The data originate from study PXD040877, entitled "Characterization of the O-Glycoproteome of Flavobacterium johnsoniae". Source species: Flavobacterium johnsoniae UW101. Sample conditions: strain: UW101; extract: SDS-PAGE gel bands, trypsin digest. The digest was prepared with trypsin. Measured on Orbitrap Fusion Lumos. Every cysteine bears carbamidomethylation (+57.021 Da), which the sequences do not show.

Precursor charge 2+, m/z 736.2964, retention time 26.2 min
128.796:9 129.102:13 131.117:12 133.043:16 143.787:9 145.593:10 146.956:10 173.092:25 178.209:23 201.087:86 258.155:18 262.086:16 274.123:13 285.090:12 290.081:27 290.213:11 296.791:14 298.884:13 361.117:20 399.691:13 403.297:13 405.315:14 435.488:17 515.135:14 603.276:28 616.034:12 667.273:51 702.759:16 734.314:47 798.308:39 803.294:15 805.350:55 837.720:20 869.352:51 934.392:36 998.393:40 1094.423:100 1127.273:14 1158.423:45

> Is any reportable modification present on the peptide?
Yes (oxidation on M11).

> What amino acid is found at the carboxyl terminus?
Arginine (R)

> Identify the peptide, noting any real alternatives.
{"EAICEAMSEEM[Oxidation]R": "99%"}

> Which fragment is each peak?
y5 667.27, y6 +M 798.31, y7 +A 869.35, y8 +E 998.39, y9 +C 1158.42, b2 +EA 201.09, y2-CH4SO 258.16, y5-CH4SO 603.28, y6-CH4SO 734.31, y7-CH4SO 805.35, y8-CH4SO 934.39, y9-CH4SO 1094.42, a2 173.09, CEA internal 361.12, C(cam) immonium 133.04

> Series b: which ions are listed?
b2.

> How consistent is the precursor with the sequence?
A theoretical m/z of 736.2967 puts the error at -0.4 ppm.